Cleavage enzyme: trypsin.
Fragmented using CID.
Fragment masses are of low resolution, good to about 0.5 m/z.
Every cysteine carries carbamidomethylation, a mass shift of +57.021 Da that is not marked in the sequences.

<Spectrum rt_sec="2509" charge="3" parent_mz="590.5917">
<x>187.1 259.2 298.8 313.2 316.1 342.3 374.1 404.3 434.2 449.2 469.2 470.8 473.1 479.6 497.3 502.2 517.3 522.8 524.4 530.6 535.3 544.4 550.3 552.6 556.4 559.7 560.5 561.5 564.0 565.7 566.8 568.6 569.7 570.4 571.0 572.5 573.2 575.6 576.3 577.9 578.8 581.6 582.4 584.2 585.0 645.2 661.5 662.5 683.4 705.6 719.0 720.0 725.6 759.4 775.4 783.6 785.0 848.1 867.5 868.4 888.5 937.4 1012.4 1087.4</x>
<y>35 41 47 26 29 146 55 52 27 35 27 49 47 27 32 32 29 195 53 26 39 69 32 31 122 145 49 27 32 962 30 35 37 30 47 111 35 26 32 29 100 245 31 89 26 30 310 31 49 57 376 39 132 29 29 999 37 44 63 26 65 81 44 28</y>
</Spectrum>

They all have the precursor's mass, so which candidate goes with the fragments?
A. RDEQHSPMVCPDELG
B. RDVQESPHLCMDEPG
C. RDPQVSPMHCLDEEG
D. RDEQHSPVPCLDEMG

RDPQVSPMHCLDEEG, candidate C. The b and y ions that match come to 2 for A, 2 for B, 12 for C and 2 for D.

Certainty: high
Interpreted peaks:
m/z 783.6: b13++
m/z 565.7: b14+++
m/z 719.0: b12++
m/z 661.5: b11++
m/z 522.8: b13+++
m/z 342.3: b6++
m/z 559.7: b14-H2O+++
m/z 578.8: y10-H2O++
m/z 683.4: b6
m/z 848.1: b14++
m/z 187.1: y2-H2O
m/z 449.2: y4
m/z 497.3: b4
m/z 316.1: y3-H2O
m/z 1087.4: y9